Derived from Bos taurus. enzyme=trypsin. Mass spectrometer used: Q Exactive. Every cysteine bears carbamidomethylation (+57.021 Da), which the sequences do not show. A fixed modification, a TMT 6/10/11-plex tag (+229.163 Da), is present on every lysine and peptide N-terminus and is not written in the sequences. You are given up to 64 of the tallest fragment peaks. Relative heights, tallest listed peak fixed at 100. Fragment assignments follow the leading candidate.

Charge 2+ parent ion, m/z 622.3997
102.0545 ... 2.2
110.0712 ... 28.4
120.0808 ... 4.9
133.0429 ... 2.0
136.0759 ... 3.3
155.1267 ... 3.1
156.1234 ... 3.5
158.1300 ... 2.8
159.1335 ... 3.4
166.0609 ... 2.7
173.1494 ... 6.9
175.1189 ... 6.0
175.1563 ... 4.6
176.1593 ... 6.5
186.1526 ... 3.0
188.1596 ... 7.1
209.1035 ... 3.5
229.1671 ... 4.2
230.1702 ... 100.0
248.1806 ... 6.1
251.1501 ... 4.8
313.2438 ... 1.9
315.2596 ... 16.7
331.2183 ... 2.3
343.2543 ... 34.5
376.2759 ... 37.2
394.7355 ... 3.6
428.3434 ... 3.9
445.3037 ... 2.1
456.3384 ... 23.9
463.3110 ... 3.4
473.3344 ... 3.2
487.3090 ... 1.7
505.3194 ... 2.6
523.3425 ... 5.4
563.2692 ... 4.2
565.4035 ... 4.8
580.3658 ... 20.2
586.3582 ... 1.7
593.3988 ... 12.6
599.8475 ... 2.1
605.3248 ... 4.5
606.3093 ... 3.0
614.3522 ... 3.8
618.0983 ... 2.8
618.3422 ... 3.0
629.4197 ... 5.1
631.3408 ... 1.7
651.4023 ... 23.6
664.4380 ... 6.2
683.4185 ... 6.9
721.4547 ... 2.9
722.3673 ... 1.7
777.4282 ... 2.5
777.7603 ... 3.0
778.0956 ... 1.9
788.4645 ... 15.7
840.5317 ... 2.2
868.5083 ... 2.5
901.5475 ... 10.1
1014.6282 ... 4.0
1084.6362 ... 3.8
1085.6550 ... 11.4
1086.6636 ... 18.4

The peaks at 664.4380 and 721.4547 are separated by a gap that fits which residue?
A gap of 57.0167 fits glycine (G), residue mass 57.0215.

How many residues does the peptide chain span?
7 residues in total.

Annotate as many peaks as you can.
imm. H (110.0712), imm. F (120.0808), internal HA (209.1035), intact tag (230.1702), internal LH (251.1501), a1 (315.2596), b1 (343.2543), y1 (376.2759), y5++ (394.7355), a2 (428.3434), b2 (456.3384), y2 (523.3425), a3 (565.4035), y3 (580.3658), b3 (593.3988), y4 (651.4023), b4 (664.4380), b5 (721.4547), y5 (788.4645), y6 (901.5475)

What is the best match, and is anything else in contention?
LLHAGFK
Chance of being right: 99%

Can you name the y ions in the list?
y1, y2, y3, y4, y5 and y6.